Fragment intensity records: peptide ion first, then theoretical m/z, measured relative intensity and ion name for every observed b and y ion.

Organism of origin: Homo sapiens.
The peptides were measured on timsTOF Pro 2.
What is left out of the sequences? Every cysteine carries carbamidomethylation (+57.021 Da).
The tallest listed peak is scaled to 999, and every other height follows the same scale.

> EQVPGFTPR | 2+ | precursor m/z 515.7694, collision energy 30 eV
674.36 999 "y6",
577.31 661 "y5",
357.18 610 "b3",
520.29 464 "y4",
258.11 422 "b2",
773.43 366 "y7",
373.22 328 "y3"

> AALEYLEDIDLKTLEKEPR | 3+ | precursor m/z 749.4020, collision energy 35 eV
793.43 999 "y13^2+",
849.97 971 "y14^2+",
988.02 829 "b17^2+",
996.02 783 "y16^2+",
905.43 772 "b8",
931.50 749 "y15^2+",
728.90 732 "y12^2+",
385.21 664 "b4",
272.17 647 "y2",
256.17 641 "b3",
614.85 641 "y10^2+",
1052.56 641 "y17^2+",
872.48 619 "y7",
671.39 596 "y11^2+",
661.36 494 "b6",
548.27 488 "b5",
1133.54 426 "b10",
1228.69 57 "y10",
658.35 51 "y5",
1000.58 51 "y8"

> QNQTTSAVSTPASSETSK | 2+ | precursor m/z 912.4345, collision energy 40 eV
551.27 999 "y5",
335.19 872 "y3",
1093.54 809 "y11",
994.47 735 "y10",
472.22 645 "b4",
1251.61 645 "y13",
573.26 592 "b5",
731.33 550 "b7",
709.34 497 "y7",
806.39 497 "y8",
917.43 481 "b9",
907.44 460 "y9",
1018.48 439 "b10",
1352.65 333 "y14",
1453.70 285 "y15",
830.40 153 "b8"